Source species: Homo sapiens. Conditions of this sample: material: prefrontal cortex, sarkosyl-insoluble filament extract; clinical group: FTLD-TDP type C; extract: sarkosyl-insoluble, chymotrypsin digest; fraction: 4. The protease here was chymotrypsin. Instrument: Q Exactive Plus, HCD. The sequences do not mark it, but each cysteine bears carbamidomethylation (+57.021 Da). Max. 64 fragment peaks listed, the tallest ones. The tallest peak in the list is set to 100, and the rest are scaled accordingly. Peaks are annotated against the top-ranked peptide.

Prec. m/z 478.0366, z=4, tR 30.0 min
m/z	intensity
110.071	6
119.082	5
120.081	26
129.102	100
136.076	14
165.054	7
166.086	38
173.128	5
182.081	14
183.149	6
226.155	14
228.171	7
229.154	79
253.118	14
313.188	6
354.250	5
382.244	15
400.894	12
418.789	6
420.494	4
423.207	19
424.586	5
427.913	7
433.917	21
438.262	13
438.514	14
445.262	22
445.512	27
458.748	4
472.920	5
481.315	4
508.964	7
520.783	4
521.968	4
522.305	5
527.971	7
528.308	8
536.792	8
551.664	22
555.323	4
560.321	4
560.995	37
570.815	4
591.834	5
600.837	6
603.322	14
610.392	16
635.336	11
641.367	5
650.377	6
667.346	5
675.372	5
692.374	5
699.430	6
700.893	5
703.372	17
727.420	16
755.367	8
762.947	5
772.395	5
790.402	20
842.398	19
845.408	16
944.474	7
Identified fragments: 229.154: y2 +PL, 610.392: y6, 845.408: b7, 423.207: b7^2, 944.474: b8 +V, 536.792: b9^2 +K, 600.837: b10^2 +K, 400.894: b10^3, 650.377: b11^2 +V, 433.917: b11^3, 762.947: b13^2 +PK, 508.964: b13^3, 527.971: b14^3 +G, 560.995: b15^3 +V, 591.834: b10-H2O^2, 641.367: b11-H2O^2, 382.244: int VPKG, 528.308: b14^3 13C
Likeliest peptide: TKREQSDVKKVPKGVPL [98%]
Monoisotopic mass: 1908.1156 Da
Organism: Homo sapiens
Order not fixed by the main ion series: T1-D7, P12-K13, P16-L17
Likely also present: ISTRSSASF (2+), giving 166.086: y1, 253.118: y2, 703.372: b7, 755.367: y7, 790.402: b8, 842.398: y8